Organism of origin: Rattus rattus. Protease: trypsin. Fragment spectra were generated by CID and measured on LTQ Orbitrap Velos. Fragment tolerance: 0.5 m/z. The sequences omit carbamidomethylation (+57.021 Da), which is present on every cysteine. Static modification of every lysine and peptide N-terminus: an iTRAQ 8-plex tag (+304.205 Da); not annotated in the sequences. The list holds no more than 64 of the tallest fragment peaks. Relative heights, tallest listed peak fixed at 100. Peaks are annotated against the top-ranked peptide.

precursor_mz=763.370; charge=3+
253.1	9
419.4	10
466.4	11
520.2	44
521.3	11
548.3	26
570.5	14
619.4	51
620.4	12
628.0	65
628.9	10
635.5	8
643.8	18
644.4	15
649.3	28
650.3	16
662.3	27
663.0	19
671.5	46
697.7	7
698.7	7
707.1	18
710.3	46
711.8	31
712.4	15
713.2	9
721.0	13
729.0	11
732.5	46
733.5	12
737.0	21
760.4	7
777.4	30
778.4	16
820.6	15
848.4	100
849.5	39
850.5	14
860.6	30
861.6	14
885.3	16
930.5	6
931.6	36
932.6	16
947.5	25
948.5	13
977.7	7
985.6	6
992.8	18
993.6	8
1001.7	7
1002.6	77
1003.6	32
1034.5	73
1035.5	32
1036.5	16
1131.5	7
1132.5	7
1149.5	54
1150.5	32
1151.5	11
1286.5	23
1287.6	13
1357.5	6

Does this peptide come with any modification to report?
No modification to report.

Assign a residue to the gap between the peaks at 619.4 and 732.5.
They sit 113.1 apart, and that matches leucine or isoleucine (L/I) (residue mass 113.1).

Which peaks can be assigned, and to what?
{"520.2": "y4", "649.3": "y5", "777.4": "y6", "848.4": "y7", "947.5": "y8", "1034.5": "y9", "1149.5": "y10", "1286.5": "y11", "643.8": "y11^2+", "1357.5": "y12", "419.4": "b1", "548.3": "b2", "619.4": "b3", "732.5": "b4", "860.6": "b5", "931.6": "b6", "466.4": "b6^2+", "1002.6": "b7", "570.5": "b8^2+", "628.0": "b9^2+", "671.5": "b10^2+", "721.0": "b11^2+", "820.6": "b13^2+", "885.3": "b14^2+", "977.7": "b16^2+", "760.4": "y6-NH3", "930.5": "y8-NH3", "1131.5": "y10-H2O", "1132.5": "y10-NH3", "985.6": "b7-NH3", "521.3": "y4 isotope", "620.4": "b3 isotope", "733.5": "b4 isotope", "778.4": "y6 isotope", "849.5": "y7 isotope", "861.6": "b5 isotope", "932.6": "b6 isotope", "948.5": "y8 isotope", "1003.6": "b7 isotope", "1035.5": "y9 isotope", "1150.5": "y10 isotope", "1287.6": "y11 isotope"}

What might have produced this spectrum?
1. NEAIQAAHDSVAQEGQCR, firm, 99%

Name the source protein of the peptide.
Ubiquitin carboxyl-terminal hydrolase isozyme L1 (Uchl1, Q00981, Rattus norvegicus), residues 136 to 153.

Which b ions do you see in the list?
b1, b2, b3, b4, b5, b6, b7, b8, b9, b10, b11, b13, b14 and b16.

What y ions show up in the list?
y4, y5, y6, y7, y8, y9, y10, y11 and y12.

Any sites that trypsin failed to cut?
It has none.